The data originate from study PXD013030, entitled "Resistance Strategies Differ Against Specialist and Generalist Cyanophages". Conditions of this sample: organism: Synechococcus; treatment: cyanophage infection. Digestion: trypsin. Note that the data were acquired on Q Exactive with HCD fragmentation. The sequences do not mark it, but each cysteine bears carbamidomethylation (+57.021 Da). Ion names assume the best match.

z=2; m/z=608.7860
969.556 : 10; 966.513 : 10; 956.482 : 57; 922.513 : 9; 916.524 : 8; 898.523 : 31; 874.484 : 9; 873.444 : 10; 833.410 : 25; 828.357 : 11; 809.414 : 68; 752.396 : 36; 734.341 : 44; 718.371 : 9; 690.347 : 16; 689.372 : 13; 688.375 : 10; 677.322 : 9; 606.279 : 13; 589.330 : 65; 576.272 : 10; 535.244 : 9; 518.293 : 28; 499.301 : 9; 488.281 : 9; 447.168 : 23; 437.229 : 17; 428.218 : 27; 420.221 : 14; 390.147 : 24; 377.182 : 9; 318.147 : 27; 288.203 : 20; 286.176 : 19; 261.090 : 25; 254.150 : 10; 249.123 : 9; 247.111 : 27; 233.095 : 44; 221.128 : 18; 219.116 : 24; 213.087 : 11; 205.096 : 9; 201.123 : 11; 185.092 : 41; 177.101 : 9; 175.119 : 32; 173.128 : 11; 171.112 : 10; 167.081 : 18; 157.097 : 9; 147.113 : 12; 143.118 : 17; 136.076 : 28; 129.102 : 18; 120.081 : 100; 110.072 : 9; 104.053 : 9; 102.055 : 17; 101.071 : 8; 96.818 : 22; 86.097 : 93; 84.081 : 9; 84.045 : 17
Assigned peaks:
imm E-H2O 84.05
imm L/I 86.10
a_1 102.06
imm M 104.05
imm F 120.08
imm Y 136.08
y_1 175.12
FG-CO internal 177.10
FG internal 205.10
a_2 233.10
b_2 261.09
y_2 288.20
b_3-H2O 390.15
b_4-H2O 447.17
y_4 518.29
y_5 589.33
y_6 752.40
y_7 809.41
y_8 956.48
Top candidate: EMFGYATELR
ID confidence: 0.99
Modified residues: none | Molecular formula: C54H81N13O17S | Precursor mass error: -1.6 ppm | Explained intensity: 51% | Cleavages seen: 7 of 9 | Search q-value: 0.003